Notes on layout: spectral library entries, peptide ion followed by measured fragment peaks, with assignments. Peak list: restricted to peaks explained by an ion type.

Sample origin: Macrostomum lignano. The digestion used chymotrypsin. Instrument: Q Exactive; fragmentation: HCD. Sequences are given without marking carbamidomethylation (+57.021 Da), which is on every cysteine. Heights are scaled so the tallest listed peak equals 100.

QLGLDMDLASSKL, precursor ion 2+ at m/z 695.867
101.071 | 20 a1 / 132.102 | 7 y1 / 143.118 | 28 internal-LG-CO / 171.113 | 13 internal-LG /
198.123 | 9 internal-SK-H2O / 201.124 | 11 internal-LD-CO / 214.155 | 100 a2 / 216.134 | 34 internal-SK /
224.139 | 20 b2-H2O / 225.123 | 29 b2-NH3 / 229.118 | 9 internal-LD / 242.150 | 28 b2 /
242.186 | 7 y2-H2O / 260.197 | 30 y2 / 281.160 | 7 b3-H2O / 282.144 | 7 b3-NH3 /
285.155 | 5 internal-SSK-H2O / 286.140 | 26 internal-GLD / 299.171 | 15 b3 / 303.166 | 9 internal-SSK /
347.229 | 12 y3 / 362.102 | 11 internal-DMD / 395.228 | 8 b4-NH3 / 434.261 | 23 y4 /
475.186 | 6 internal-LDMD / 505.299 | 18 y5 / 509.271 | 14 b5-H2O / 510.256 | 13 b5-NH3 /
618.383 | 9 y6 / 686.862 | 10 prec-H2O 2+ / 733.409 | 9 y7 / 755.340 | 8 b7-H2O /
864.447 | 11 y8 / 868.419 | 5 b8-H2O / 939.455 | 8 b9-H2O / 979.479 | 14 y9 /
1149.579 | 17 y11
Estimated confidence: high, 99%

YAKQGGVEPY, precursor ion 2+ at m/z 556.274
101.071 | 2 imm. Q / 102.055 | 4 imm. E / 136.076 | 26 imm. Y / 182.081 | 13 y1 /
200.140 | 2 internal-AK / 207.113 | 9 a2 / 209.092 | 6 internal-EP-H2O / 214.119 | 1 internal-GGV /
227.102 | 3 internal-EP / 235.108 | 3 b2 / 243.109 | 1 internal-QGG / 257.161 | 2 internal-KQ /
279.134 | 100 y2 / 314.181 | 2 internal-KQG / 342.177 | 4 internal-QGGV / 343.160 | 2 internal-GGVE /
363.202 | 2 b3 / 390.165 | 1 y3-H2O / 473.249 | 2 b4-H2O / 474.234 | 3 b4-NH3 /
491.261 | 4 b4 / 548.281 | 1 b5 / 605.305 | 2 b6 / 676.376 | 2 a7 /
687.346 | 4 b7-NH3 / 704.373 | 3 b7 / 805.420 | 1 a8 / 815.403 | 1 b8-H2O /
816.389 | 3 b8-NH3 / 833.416 | 5 b8 / 877.444 | 2 y8
Estimated confidence: high, 99%